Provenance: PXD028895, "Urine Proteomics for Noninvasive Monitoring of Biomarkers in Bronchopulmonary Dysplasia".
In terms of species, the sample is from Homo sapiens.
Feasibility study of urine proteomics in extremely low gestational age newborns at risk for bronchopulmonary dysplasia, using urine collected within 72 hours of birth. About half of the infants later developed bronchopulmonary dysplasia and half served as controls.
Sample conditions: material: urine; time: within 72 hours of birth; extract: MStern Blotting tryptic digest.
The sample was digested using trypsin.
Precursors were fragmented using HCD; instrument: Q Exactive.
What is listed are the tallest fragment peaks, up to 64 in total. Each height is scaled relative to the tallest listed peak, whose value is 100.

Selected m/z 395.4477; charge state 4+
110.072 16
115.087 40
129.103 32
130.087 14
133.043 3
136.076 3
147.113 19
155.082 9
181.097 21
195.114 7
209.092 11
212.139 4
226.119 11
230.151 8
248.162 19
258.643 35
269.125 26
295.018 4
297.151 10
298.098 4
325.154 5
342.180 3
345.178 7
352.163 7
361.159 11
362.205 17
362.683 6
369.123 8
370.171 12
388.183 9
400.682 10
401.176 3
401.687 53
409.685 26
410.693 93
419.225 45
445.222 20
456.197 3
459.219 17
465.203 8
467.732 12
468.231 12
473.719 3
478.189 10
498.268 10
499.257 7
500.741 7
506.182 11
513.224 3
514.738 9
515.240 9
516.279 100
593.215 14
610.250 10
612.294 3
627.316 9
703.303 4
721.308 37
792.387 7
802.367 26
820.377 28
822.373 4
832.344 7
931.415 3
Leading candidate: EPC[Carbamidomethyl]HSKVPQPGNTK
Confidence in the match: good, 90%
Could also be: nothing close
Mods: carbamidomethylation on C3 | Molecular formula: C66H107N21O22S | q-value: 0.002 | Source protein: Small proline-rich protein 3 (SPRR3, Q9UBC9) | Residues: 39-52 | Taxon: Homo sapiens
Peaks accounted for: immonium H at 110.072; y1-H2O at 129.103; y1-NH3 at 130.087; immonium C(cam) at 133.043; y1 at 147.113; internal-PG at 155.082; b2-H2O at 209.092; internal-PQ at 226.119; y2-H2O at 230.151; y2 at 248.162; y5++ at 258.643; internal-PGN at 269.125; internal-C[Carbamidomethyl]H at 298.098; y3-NH3 at 345.178; b6-H2O++ at 361.159; y3 at 362.205; y7-NH3++ at 362.683; b3-H2O at 369.123; internal-PGNT at 370.171; b7-H2O++ at 410.693; y4 at 419.225; b8-H2O++ at 459.219; b8++ at 468.231; y5-H2O at 498.268; y5-NH3 at 499.257; b4-H2O at 506.182; internal-C[Carbamidomethyl]HSK at 513.224; y5 at 516.279; b5-H2O at 593.215; y6-NH3 at 627.316; b6-H2O at 721.308; b7-H2O at 820.377